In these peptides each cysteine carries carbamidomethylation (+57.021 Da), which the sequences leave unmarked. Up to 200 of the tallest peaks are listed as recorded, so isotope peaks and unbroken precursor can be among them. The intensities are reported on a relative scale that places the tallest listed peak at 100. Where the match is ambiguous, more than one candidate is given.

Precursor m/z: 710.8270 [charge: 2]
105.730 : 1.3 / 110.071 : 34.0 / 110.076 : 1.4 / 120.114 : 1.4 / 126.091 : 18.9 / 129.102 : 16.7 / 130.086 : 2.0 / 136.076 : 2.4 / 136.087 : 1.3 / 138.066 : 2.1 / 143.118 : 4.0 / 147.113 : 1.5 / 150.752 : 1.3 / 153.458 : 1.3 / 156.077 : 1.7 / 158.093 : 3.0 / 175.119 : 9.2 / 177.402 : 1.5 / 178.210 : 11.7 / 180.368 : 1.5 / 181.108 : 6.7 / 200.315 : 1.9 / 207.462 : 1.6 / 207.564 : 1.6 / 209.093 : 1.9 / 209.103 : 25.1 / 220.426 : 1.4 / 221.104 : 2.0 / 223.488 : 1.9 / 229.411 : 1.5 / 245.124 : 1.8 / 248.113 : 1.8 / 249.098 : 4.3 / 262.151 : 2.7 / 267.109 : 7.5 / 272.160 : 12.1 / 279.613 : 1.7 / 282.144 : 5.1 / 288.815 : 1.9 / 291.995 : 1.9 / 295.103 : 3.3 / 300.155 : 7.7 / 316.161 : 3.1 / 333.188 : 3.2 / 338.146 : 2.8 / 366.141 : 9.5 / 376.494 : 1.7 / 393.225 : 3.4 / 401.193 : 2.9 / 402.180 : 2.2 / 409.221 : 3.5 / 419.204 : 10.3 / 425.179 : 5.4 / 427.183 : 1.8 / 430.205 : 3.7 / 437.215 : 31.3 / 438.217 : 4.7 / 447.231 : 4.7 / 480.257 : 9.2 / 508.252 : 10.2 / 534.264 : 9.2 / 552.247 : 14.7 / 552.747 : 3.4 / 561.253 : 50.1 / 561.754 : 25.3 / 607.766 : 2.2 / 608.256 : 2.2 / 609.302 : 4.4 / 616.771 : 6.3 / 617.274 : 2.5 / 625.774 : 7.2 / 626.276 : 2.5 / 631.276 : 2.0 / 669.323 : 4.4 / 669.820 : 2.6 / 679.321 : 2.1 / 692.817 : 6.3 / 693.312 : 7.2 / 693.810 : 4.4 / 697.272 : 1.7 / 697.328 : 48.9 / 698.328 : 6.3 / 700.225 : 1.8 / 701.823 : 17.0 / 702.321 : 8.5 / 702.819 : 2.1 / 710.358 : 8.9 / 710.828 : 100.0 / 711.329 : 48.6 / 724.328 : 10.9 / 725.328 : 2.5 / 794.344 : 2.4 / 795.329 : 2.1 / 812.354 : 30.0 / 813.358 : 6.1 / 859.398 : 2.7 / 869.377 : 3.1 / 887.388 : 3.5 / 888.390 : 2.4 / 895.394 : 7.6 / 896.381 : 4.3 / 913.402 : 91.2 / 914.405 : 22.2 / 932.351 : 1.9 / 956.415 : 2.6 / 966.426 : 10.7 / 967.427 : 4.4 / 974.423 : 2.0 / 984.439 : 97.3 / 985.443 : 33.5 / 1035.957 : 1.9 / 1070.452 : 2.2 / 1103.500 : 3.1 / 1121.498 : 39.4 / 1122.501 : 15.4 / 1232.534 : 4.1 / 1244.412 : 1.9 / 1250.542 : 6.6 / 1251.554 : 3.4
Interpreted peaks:
m/z 110.07: H immonium
m/z 136.08: Y immonium
m/z 143.12: a1
m/z 158.09: y1-17
m/z 175.12: y1
m/z 181.11: int HA-28
m/z 209.10: int HA
m/z 245.12: y2-17
m/z 249.10: int EH-18
m/z 262.15: y2
m/z 267.11: int EH
m/z 272.16: a2
m/z 282.14: b2-18
m/z 300.16: b2
m/z 316.16: y3-17
m/z 333.19: y3
m/z 338.15: int EHA
m/z 409.22: a3
m/z 419.20: b3-18
m/z 425.18: int HATD
m/z 430.21: y4-17
m/z 437.22: b3
m/z 438.22: b3+i
m/z 447.23: y4
m/z 480.26: a4
m/z 508.25: b4
m/z 534.26: y5
m/z 552.25: y10-18(2+)
m/z 552.75: y10-18(2+)+i
m/z 561.25: y10(2+)
m/z 561.75: y10(2+)+i
m/z 609.30: b5
m/z 616.77: y11-18(2+)
m/z 617.27: y11-18(2+)+i
m/z 625.77: y11(2+)
m/z 626.28: y11(2+)+i
m/z 679.32: y6-18
m/z 697.33: y6
m/z 698.33: y6+i
m/z 701.82: precursor-18(2+)
m/z 702.32: precursor-18(2+)+i
m/z 702.82: precursor-18(2+)+2i
m/z 710.83: precursor(2+)
m/z 711.33: precursor(2+)+i
m/z 724.33: b6
m/z 725.33: b6+i
m/z 794.34: y7-18
m/z 795.33: y7-17
m/z 812.35: y7
m/z 813.36: y7+i
m/z 859.40: a7
m/z 869.38: b7-18
m/z 887.39: b7
m/z 888.39: b7+i
m/z 895.39: y8-18
m/z 896.38: y8-17
m/z 913.40: y8
m/z 914.41: y8+i
m/z 956.42: b8-18
m/z 966.43: y9-18
m/z 967.43: y9-18+i
m/z 974.42: b8
m/z 984.44: y9
m/z 985.44: y9+i
m/z 1070.45: b9-18
m/z 1121.50: y10
m/z 1122.50: y10+i
m/z 1232.53: y11-18
m/z 1250.54: y11
m/z 1251.55: y11+i
Best hit: [+42.0106]-KEHATDYSNASR
Match probability: 0.99
Runners-up: none
Elemental formula: C58H89N19O23; Calculated mass: 1419.6379 Da; Precursor error: +1.1 ppm; Intensity explained: 86%; Bond coverage: 11 of 11; Order not fixed by the main ion series: none

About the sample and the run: Source organism: Borreliella burgdorferi. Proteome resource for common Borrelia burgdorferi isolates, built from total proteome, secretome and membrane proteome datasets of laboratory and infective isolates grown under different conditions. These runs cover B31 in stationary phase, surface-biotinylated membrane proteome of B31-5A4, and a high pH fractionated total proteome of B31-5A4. Sample details: run type: fraction series; strain: B31-5A4; extract: total proteome, high pH reversed-phase fractionation; fraction: fraction 6.